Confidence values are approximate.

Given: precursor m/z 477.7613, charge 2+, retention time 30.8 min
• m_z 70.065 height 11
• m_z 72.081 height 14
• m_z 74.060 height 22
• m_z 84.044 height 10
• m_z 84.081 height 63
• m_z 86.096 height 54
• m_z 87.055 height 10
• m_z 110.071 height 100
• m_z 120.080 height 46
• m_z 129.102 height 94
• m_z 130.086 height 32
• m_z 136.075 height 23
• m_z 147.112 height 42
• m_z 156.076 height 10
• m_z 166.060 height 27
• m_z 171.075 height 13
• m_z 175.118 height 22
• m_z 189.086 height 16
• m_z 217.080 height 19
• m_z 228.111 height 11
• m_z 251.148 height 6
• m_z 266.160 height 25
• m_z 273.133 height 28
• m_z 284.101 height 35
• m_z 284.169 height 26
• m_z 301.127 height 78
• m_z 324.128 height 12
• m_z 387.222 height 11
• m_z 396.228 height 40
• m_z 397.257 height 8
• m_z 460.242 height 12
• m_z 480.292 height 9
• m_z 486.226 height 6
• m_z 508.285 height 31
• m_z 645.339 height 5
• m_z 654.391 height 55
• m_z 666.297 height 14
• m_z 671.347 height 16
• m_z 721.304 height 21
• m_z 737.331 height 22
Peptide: YHGSILHK (99%)
PTMs: none
Elemental formula: C44H67N13O11
Monoisotopic mass: 953.5083 Da
Precursor mass error: -0.3 ppm
Explained intensity: 64%
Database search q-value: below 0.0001
Taxon: Saccharomyces cerevisiae
Observed mass: 953.508 Da
Marked peaks:
immonium K-NH3: 84.081
immonium L/I: 86.096
immonium H: 110.071
y_1-H2O: 129.102
y_1-NH3: 130.086
immonium Y: 136.075
y_1: 147.112
internal-LH: 251.148
y_2-H2O: 266.160
a_2: 273.133
y_2: 284.169
b_2: 301.127
y_7-H2O^2+: 387.222
y_7^2+: 396.228
y_3: 397.257
y_6: 654.391
b_6: 671.347

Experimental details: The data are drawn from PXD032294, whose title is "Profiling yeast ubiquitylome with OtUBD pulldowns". Species of origin: Saccharomyces cerevisiae. The sample: material: whole cell lysate, affinity pulldown eluate; medium: YPD; time: mid-exponential phase. Proteins were cut into peptides with trypsin. Data acquired on Q Exactive.